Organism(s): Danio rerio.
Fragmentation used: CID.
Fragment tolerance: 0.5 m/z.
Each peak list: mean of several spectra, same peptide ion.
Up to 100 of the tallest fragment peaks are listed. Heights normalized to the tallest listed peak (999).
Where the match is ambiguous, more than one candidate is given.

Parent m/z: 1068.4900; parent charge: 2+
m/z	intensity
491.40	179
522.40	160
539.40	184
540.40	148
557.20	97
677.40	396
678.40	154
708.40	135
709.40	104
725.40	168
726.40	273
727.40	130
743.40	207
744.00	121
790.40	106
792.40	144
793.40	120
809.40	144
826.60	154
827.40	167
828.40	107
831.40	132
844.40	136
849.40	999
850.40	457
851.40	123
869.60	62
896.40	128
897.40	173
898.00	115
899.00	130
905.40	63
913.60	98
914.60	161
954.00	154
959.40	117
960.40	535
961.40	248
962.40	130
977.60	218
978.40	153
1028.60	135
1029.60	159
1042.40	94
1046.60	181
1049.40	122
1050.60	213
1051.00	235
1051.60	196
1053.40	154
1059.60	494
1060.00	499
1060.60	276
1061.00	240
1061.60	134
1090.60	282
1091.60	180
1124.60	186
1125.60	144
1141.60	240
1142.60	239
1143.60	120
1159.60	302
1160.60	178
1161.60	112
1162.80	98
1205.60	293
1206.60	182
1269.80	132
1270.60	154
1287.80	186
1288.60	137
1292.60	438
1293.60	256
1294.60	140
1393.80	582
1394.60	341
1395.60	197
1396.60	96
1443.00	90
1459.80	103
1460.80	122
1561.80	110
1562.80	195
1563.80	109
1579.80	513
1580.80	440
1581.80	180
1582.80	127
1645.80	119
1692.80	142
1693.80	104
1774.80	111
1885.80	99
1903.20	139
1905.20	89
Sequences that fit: {"DNLTLWTSDIQGDGEEQSK": "confident, 99%"}
Mods: none; Formula: C89H138N24O37; Share of listed intensity explained: 56%; Bond coverage: 13 of 18
Assigned peaks:
  491.40 y4
  539.40 b5-H2O
  677.40 y6
  678.40 y6 M+1
  725.40 b6-H2O
  726.40 b6-NH3
  727.40 b6-NH3 M+1
  743.40 b6
  790.40 y14 2+
  792.40 y7
  827.40 b7-NH3
  828.40 b7-NH3 M+1
  831.40 y8-H2O
  844.40 b7
  849.40 y8
  850.40 y8 M+1
  913.60 b8-H2O
  954.00 y17 2+
  977.60 y9
  978.40 y9 M+1
  1028.60 b9-H2O
  1029.60 b9-NH3
  1046.60 b9
  1059.60 p-H2O 2+
  1090.60 y10
  1091.60 y10 M+1
  1141.60 b10-H2O
  1159.60 b10
  1160.60 b10 M+1
  1205.60 y11
  1206.60 y11 M+1
  1270.60 b11-NH3
  1287.80 b11
  1292.60 y12
  1293.60 y12 M+1
  1393.80 y13
  1459.80 b13
  1561.80 y14-H2O
  1579.80 y14
  1580.80 y14 M+1
  1645.80 b15
  1692.80 y15
  1693.80 y15 M+1
  1774.80 b16
  1885.80 b17-NH3